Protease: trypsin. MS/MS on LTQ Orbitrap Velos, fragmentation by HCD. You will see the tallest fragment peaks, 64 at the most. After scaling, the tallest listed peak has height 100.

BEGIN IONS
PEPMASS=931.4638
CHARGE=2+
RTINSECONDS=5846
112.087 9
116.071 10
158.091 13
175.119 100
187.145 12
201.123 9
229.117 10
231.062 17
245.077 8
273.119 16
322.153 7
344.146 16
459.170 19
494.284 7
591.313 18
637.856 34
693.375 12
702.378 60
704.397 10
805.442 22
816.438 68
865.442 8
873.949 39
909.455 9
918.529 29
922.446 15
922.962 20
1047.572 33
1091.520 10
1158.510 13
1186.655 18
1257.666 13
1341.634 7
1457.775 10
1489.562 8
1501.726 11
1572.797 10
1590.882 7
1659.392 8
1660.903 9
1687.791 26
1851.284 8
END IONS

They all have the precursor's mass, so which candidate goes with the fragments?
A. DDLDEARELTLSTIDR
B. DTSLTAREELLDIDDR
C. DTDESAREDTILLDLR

Candidate A: DDLDEARELTLSTIDR. Matching the b and y ions to the spectrum gives 15 for A, 5 for B and 3 for C.

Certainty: near certain
Fragment annotation: {"immonium R-NH3": 112.087, "y1-NH3": 158.091, "y1": 175.119, "internal LS": 201.123, "internal DL": 229.117, "b2": 231.062, "internal DE": 245.077, "y2-NH3": 273.119, "b3": 344.146, "b4": 459.170, "y5": 591.313, "y11++": 637.856, "y12-H2O++": 693.375, "y12++": 702.378, "y6": 704.397, "y7": 805.442, "y14++": 816.438, "y15-NH3++": 865.442, "y15++": 873.949, "y8": 918.529, "parent-H2O++": 922.446, "parent-NH3++": 922.962, "y9": 1047.572, "y10-NH3": 1186.655, "y11-NH3": 1257.666, "b12-NH3": 1341.634, "b14": 1572.797, "b15": 1687.791}